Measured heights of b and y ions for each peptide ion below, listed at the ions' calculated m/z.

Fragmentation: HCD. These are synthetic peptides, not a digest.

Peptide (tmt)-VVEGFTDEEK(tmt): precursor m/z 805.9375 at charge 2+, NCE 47
329.239 / 100 (b1); 376.276 / 24 (y1); 428.307 / 24 (b2)
505.318 / 8 (y2); 557.350 / 14 (b3); 614.371 / 11 (b4)
634.361 / 7 (y3); 749.388 / 3 (y4); 761.440 / 3 (b5)
850.436 / 2 (y5); 977.514 / 3 (b7)

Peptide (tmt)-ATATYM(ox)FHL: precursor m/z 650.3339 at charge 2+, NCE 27
269.161 / 64 (y2); 301.207 / 4 (b1); 402.255 / 3 (b2)
416.229 / 16 (y3); 473.292 / 3 (b3); 563.265 / 6 (y4)
574.340 / 8 (b4); 584.787 / 100 (b8^2); 726.328 / 1 (y5)
737.403 / 17 (b5); 884.439 / 30 (b6); 999.460 / 2 (y8)
1031.507 / 38 (b7)

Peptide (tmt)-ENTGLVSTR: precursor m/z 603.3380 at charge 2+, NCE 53
175.119 / 100 (y1); 276.167 / 15 (y2); 359.213 / 47 (b1)
363.199 / 11 (y3); 462.267 / 5 (y4); 473.256 / 29 (b2)
574.303 / 22 (b3); 631.325 / 68 (b4); 733.420 / 1 (y7)
744.409 / 13 (b5); 847.463 / 2 (y8)

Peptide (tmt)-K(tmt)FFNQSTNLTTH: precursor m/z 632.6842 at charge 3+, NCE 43
129.066 / 1 (y2^2); 156.077 / 100 (y1); 257.124 / 13 (y2)
294.218 / 8 (b1^2); 358.172 / 2 (y3); 367.752 / 8 (b2^2)
441.286 / 12 (b3^2); 498.308 / 23 (b4^2); 562.337 / 21 (b5^2)
587.428 / 7 (b1); 605.853 / 18 (b6^2); 656.377 / 8 (b7^2)
713.398 / 13 (b8^2); 734.497 / 3 (b2); 881.565 / 2 (b3)
995.608 / 6 (b4); 1123.666 / 2 (b5)

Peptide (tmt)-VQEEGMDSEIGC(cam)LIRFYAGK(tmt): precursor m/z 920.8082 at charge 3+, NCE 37
329.239 / 65 (b1); 376.276 / 35 (y1); 433.297 / 30 (y2)
457.297 / 30 (b2); 504.334 / 39 (y3); 586.340 / 26 (b3)
667.398 / 26 (y4); 707.397 / 13 (y10^2); 715.382 / 26 (b4)
763.939 / 43 (y11^2); 772.404 / 13 (b5); 814.466 / 30 (y5)
871.977 / 100 (y13^2); 903.444 / 13 (b6); 929.490 / 17 (y14^2)
973.979 / 13 (b15^2); 995.010 / 4 (y15^2); 1018.471 / 43 (b7)
1023.521 / 22 (y16^2); 1088.042 / 13 (y17^2); 1152.564 / 9 (y18^2)
1216.593 / 26 (y19^2); 1234.546 / 22 (b9)